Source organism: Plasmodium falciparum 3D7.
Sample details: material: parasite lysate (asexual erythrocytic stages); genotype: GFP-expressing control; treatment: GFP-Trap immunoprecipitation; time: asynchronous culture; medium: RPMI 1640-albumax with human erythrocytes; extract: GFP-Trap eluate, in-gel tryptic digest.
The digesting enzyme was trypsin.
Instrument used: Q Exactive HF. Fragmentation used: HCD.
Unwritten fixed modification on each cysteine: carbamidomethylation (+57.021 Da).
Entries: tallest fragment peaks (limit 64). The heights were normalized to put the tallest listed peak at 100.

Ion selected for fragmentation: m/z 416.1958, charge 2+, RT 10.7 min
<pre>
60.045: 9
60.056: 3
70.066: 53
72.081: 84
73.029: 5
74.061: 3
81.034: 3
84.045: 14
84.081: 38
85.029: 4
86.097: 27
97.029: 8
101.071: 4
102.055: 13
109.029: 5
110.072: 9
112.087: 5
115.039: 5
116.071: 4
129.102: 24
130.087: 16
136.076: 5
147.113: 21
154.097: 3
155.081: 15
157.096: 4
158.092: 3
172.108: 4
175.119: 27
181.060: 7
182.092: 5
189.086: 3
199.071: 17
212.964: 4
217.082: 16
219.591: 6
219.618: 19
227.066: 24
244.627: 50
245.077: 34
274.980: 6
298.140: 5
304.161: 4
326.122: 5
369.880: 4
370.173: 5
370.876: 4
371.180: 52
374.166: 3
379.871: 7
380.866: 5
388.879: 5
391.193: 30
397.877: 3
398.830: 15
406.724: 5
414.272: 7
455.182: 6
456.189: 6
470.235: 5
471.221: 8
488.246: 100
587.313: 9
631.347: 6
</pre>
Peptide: EDVPSER - 99%
Mods: none
Formula: C33H54N10O15
Precursor error: +0.0 ppm
Taxon: Bos taurus
Measured neutral mass: 830.377 Da
Fragment assignments: {"175.12": "y1 +R", "304.16": "y2 +E", "391.19": "y3 +S", "488.25": "y4 +P", "244.63": "y4^2+", "587.31": "y5 +V", "245.08": "b2 +ED", "158.09": "y1-NH3", "374.17": "y3-NH3", "470.24": "y4-H2O", "471.22": "y4-NH3", "227.07": "b2-H2O", "102.06": "a1", "217.08": "a2", "60.05": "imm S", "70.07": "imm P", "72.08": "imm V", "84.05": "imm E-H2O", "112.09": "imm R-NH3"}